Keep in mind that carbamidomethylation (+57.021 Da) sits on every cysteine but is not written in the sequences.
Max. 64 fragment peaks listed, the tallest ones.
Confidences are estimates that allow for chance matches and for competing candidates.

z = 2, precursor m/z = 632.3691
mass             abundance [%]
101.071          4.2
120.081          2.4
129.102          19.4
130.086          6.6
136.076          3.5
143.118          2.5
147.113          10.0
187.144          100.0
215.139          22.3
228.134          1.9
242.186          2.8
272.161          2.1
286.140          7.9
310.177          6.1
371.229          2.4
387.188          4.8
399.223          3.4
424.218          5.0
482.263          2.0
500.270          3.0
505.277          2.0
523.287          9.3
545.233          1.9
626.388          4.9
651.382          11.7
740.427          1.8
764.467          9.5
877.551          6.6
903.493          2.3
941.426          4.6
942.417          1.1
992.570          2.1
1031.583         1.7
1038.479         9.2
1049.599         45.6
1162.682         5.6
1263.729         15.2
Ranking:
1. TLGDLLKVNYK (0.99)
Modified residues: none; Molecular formula: C58H98N14O17; Monoisotopic mass: 1262.7234 Da; Error: +0.2 ppm; Intensity explained: 89%; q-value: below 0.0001; Protein's organism: Nitrososphaera viennensis; Residues the ladder does not order: none
Fragment ions: 187.144 = a(2)+, 1049.599 = y(9)+, 215.139 = b(2)+, 129.102 = y(1)-H2O+, 1263.729 = precursor+, 651.382 = y(5)+, 147.113 = y(1)+, 764.467 = y(6)+, 523.287 = y(4)+, 286.140 = int. LGD, 877.551 = y(7)+, 130.086 = y(1)-NH3+, 310.177 = y(2)+, 1162.682 = y(10)+, 424.218 = y(3)+, 387.188 = b(4)+, 136.076 = imm. Y, 399.223 = int. LGDL, 500.270 = b(5)+, 242.186 = int. LK, 371.229 = b(7)++, 272.161 = b(3)+, 992.570 = y(8)+, 482.263 = b(5)-H2O+, 505.277 = y(4)-H2O+, 1031.583 = y(9)-H2O+

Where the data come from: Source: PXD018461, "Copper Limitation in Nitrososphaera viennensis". The biological source of the sample is Nitrososphaera viennensis EN76. Recorded for this sample: strain: EN76; material: cells; treatment: copper limitation (TETA chelator); time: 13 days; extract: TRIzol protein extract. Proteins were subjected to digestion with trypsin. Spectrometer: Q Exactive Plus. These are deconvoluted peaks, so an ion of higher charge, the precursor included, can appear at its 1+ m/z.